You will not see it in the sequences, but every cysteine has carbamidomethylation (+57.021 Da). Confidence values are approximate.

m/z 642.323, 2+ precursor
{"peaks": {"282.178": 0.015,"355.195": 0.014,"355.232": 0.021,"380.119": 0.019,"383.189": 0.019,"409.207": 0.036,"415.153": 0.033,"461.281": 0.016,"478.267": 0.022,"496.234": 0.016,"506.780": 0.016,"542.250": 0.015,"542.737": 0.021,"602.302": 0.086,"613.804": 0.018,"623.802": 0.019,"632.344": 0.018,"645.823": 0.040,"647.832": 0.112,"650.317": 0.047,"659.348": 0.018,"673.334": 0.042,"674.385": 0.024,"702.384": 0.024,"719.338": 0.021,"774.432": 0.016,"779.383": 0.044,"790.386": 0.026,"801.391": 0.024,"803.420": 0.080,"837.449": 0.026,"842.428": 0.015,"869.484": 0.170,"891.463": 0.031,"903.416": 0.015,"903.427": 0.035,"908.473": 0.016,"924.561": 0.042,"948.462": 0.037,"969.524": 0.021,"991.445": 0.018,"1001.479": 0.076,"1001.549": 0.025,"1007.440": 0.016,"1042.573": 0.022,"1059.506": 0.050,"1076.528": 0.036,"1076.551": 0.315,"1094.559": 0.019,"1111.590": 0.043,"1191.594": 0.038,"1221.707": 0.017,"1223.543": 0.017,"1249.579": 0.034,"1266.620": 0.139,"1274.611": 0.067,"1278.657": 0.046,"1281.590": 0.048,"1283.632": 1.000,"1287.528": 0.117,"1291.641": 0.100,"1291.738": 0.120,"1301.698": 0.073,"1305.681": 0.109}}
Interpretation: GDNQPLHIFDK
ID confidence: 90%
Modified residues: none
Molecular formula: C57H86N16O18
Calculated mass: 1282.6306 Da
Intensity explained: 35%
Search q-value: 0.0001
Protein's organism: Mus musculus
Precursor neutral mass: 1282.631 Da
Peak annotations: 409.207 y3, 415.153 b4, 613.804 y10^2, 659.348 y5, 869.484 y7, 1094.559 y9-NH3, 1111.590 y9, 1283.632 prec

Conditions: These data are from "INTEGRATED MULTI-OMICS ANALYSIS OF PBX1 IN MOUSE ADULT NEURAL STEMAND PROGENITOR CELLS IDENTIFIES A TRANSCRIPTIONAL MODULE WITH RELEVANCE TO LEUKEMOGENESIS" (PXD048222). Species of origin: Mus musculus. Proteins lysed in SDS/urea, reduced with TCEP, alkylated with iodoacetamide, digested on S-Trap micro columns with trypsin/Lys-C, desalted on C18 SPE; LC-MS/MS on timsTOF Pro 2; replicate 1 in one batch, replicates 2-3 in a second batch. Proteolytic enzyme: trypsin. Note that the instrument was timsTOF Pro 2. Where isotope peaks gave a fragment's charge, it was converted to its singly charged m/z.